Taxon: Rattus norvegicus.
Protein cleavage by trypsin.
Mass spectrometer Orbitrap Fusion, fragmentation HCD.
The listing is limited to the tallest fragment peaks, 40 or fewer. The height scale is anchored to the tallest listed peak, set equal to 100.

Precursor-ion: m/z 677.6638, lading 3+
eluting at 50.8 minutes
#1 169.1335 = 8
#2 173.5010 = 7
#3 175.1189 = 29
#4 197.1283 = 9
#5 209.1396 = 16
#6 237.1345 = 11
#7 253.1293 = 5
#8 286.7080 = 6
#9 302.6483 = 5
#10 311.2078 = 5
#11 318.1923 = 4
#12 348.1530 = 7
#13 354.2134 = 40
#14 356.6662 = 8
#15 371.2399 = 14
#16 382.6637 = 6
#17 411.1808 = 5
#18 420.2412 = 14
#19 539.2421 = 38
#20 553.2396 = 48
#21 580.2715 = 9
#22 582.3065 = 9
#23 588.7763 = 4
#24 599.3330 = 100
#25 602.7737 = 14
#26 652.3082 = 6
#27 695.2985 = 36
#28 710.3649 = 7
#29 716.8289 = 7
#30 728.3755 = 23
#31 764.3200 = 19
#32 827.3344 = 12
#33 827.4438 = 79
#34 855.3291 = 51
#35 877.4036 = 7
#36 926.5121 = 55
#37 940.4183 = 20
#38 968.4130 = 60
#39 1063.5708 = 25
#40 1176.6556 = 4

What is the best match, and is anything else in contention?
* (+304.21)-DC(+57.02)DC(+57.02)LHVVEPMPVR (prob. 99%)

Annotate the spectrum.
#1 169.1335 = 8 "internal PV-CO"
#2 173.5010 = 7 "none"
#3 175.1189 = 29 "y1"
#4 197.1283 = 9 "internal PV"
#5 209.1396 = 16 "internal HV-CO"
#6 237.1345 = 11 "internal HV"
#7 253.1293 = 5 "none"
#8 286.7080 = 6 "none"
#9 302.6483 = 5 "none"
#10 311.2078 = 5 "none"
#11 318.1923 = 4 "none"
#12 348.1530 = 7 "none"
#13 354.2134 = 40 "y3-NH3"
#14 356.6662 = 8 "none"
#15 371.2399 = 14 "y3"
#16 382.6637 = 6 "none"
#17 411.1808 = 5 "internal C(+57.02)LH"
#18 420.2412 = 14 "b1"
#19 539.2421 = 38 "none"
#20 553.2396 = 48 "b6++"
#21 580.2715 = 9 "b2"
#22 582.3065 = 9 "y5-NH3"
#23 588.7763 = 4 "none"
#24 599.3330 = 100 "y5"
#25 602.7737 = 14 "b7++"
#26 652.3082 = 6 "b8++"
#27 695.2985 = 36 "b3"
#28 710.3649 = 7 "y6-H2O"
#29 716.8289 = 7 "b9++"
#30 728.3755 = 23 "y6"
#31 764.3200 = 19 "none"
#32 827.3344 = 12 "a4"
#33 827.4438 = 79 "y7"
#34 855.3291 = 51 "b4"
#35 877.4036 = 7 "none"
#36 926.5121 = 55 "y8"
#37 940.4183 = 20 "a5"
#38 968.4130 = 60 "b5"
#39 1063.5708 = 25 "y9"
#40 1176.6556 = 4 "y10"

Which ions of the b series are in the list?
b1, b2, b3, b4, b5, b6, b7, b8 and b9.

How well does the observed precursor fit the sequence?
Theory gives m/z 677.6642; the error is then -0.6 ppm.